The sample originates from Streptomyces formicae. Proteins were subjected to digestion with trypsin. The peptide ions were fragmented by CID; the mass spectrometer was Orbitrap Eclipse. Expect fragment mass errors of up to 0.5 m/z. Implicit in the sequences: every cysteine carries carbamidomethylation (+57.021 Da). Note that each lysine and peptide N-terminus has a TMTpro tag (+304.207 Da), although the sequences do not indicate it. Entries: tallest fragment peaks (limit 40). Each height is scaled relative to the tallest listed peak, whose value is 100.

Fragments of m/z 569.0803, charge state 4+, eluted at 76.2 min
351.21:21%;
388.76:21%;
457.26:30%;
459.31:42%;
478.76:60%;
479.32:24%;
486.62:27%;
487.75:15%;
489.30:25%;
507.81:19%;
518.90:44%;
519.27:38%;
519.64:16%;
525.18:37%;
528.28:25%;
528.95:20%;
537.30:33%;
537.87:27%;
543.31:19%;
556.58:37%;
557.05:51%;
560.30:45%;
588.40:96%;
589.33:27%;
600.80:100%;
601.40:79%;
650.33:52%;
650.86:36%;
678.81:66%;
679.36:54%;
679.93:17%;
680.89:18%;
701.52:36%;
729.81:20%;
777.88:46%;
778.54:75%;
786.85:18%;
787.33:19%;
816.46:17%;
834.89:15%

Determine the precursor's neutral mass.
2272.292 Da, the result of (m/z minus 1.00728) times 4.

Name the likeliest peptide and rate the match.
IAVLDTGVDATHPDLK (prob. 99%)

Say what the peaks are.
388.76	y4++
457.26	y5++
489.30	b2
507.81	y6++
525.18	y12+++
528.28	b8-H2O++
537.30	b8++
543.31	y7++
560.30	a3
588.40	b3
589.33	b3 isotope
600.80	y8++
650.33	y9++
678.81	y10++
679.36	y3
680.89	b11++
701.52	b4
729.81	y11++
787.33	y12++
816.46	b5

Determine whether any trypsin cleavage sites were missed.
No missed cleavages.

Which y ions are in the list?
y3, y4, y5, y6, y7, y8, y9, y10, y11 and y12.

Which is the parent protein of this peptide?
Peptidase S8/S53 domain-containing protein (KY5_3092, A0A291Q8I4), residues 238 to 253; the same sequence is also encoded elsewhere (other genes: 1).

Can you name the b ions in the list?
b2, b3, b4, b5, b8 and b11.